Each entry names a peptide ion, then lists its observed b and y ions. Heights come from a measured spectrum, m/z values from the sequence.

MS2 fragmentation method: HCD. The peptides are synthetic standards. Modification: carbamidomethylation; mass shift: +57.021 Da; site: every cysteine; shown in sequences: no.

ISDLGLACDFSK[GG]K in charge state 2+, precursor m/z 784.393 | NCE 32
147.113	5	y1
201.123	17	b2
316.150	76	b3
389.251	36	y2
429.234	3	b4
476.283	40	y3
485.227	2	y7 2+
486.256	28	b5
570.279	3	y9 2+
599.340	9	b6
623.351	29	y4
626.821	3	y10 2+
670.377	2	b7
727.851	5	y12 2+
738.378	24	y5
898.409	65	y6
969.446	100	y7
1082.530	32	y8
1139.551	82	y9
1252.635	13	y10
1367.662	11	y11
1454.694	10	y12

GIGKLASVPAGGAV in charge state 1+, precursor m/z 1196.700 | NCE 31
356.229	6	b4
469.313	20	b5
471.256	63	y6
540.350	31	b6
570.325	10	y7
627.382	17	b7
726.451	100	b8
823.504	4	b9
1008.584	11	b12
1026.594	5	y12

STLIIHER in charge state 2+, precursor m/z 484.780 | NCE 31
175.119	18	y1
189.087	19	b2
277.656	9	y4 2+
302.171	16	b3
304.162	8	y2
334.198	12	y5 2+
390.740	23	y6 2+
415.255	9	b4
441.220	44	y3
554.305	100	y4
667.389	73	y5
780.473	43	y6

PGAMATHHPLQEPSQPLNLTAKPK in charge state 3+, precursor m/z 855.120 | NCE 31
147.113	8	y1
155.081	28	b2
226.119	53	b3
244.166	80	y2
357.159	16	b4
372.261	19	y3
402.185	16	b8 2+
428.196	15	b5
443.298	10	y4
450.711	8	b9 2+
491.308	26	y9 2+
507.253	23	b10 2+
529.244	6	b6
544.345	19	y5
555.338	2	y10 2+
571.282	48	b11 2+
598.854	2	y11 2+
635.803	77	b12 2+
647.380	34	y12 2+
657.429	10	y6
666.303	32	b7
684.330	14	b13 2+
711.901	2	y13 2+
727.846	14	b14 2+
771.472	21	y7
775.930	2	y14 2+
791.875	34	b15 2+
803.362	81	b8
840.402	5	b16 2+
880.999	14	y16 2+
884.556	10	y8
896.944	5	b17 2+
900.414	5	b9
949.528	6	y17 2+
953.965	8	b18 2+
981.609	100	y9
1010.507	5	b19 2+
1013.499	16	b10
1018.058	3	y18 2+
1061.031	3	b20 2+
1068.582	3	y19 2+
1096.549	4	b21 2+
1104.100	6	y20 2+
1109.668	5	y10
1141.557	16	b11
1160.597	4	b22 2+
1169.620	4	y21 2+
1196.700	12	y11
1205.139	2	y22 2+
1233.650	6	y23 2+
1270.600	40	b12
1293.753	43	y12
1422.795	8	y13
1454.685	2	b14
1550.854	3	y14
1582.743	10	b15
1760.990	6	y16

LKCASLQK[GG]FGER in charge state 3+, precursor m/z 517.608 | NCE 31
175.119	26	y1
242.186	13	b2
254.629	3	y4 2+
304.162	4	y2
361.183	55	y3
375.698	15	y5 2+
401.218	3	b7 2+
402.217	7	b3
439.728	6	y6 2+
473.254	5	b4
508.251	100	y4
539.786	6	y8 2+
560.286	13	b5
575.304	3	y9 2+
655.320	24	y10 2+
673.370	14	b6
719.367	24	y11 2+
750.389	59	y5
801.429	12	b7
878.448	19	y6
991.532	6	y7
1043.567	3	b8
1078.564	10	y8

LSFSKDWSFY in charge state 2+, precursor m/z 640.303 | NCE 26
182.081	100	y1
201.123	55	b2
329.150	64	y2
348.192	2	b3
416.182	7	y3
432.716	1	b7 2+
435.224	6	b4
476.232	6	b8 2+
540.245	21	y8 2+
549.766	8	b9 2+
563.319	4	b5
583.761	3	y9 2+
602.261	3	y4
678.346	7	b6
717.288	2	y5
845.383	18	y6
864.425	18	b7
932.415	50	y7
951.457	83	b8
1079.483	87	y8
1098.526	67	b9
1166.515	50	y9

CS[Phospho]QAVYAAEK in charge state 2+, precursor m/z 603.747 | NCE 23
147.113	15	y1
276.155	14	y2
328.036	14	b2
347.193	20	y3
418.230	35	y4
456.095	6	b3
527.132	23	b4
581.293	100	y5
626.200	17	b5
680.361	44	y6
751.398	50	y7
789.264	4	b6
879.457	17	y8
1046.455	7	y9
1060.380	4	b9

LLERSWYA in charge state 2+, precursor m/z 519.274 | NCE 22
227.175	32	b2
253.118	48	y2
356.218	2	b3
393.219	14	b6 2+
439.198	3	y3
462.732	3	y7 2+
474.751	46	b7 2+
512.319	5	b4
599.351	5	b5
682.331	8	y5
785.430	100	b6
811.373	92	y6
924.457	23	y7
948.494	28	b7

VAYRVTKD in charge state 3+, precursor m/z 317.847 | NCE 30
134.045	34	y1
171.113	10	b2
262.140	29	y2
309.682	2	y5 2+
363.187	5	y3
391.214	100	y6 2+
426.732	63	y7 2+
490.277	30	b4
618.357	18	y5
781.420	14	y6

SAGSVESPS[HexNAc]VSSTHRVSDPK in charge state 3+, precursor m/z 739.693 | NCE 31
147.113	3	y1
159.076	23	b2
216.098	19	b3
244.166	100	y2
303.130	18	b4
402.198	3	b5
618.273	2	b7
751.876	3	y12 2+
800.402	23	y13 2+
843.918	25	y14 2+
886.427	15	b16 2+
908.440	46	y15 2+
957.974	17	y16 2+
987.456	3	b18 2+
1030.000	19	y18 2+

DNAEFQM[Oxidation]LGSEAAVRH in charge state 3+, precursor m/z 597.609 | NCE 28
156.077	21	y1
230.077	79	b2
277.164	2	y5 2+
301.114	26	b3
312.178	14	y2
385.201	5	y7 2+
411.246	9	y3
413.712	8	y8 2+
430.157	10	b4
470.254	8	y9 2+
482.283	14	y4
543.772	25	y10 2+
553.320	22	y5
577.225	2	b5
607.801	29	y11 2+
681.335	100	y12 2+
745.856	46	y13 2+
769.395	12	y7
781.375	58	y14 2+
826.417	36	y8
852.319	3	b7
939.501	15	y9
1086.536	8	y10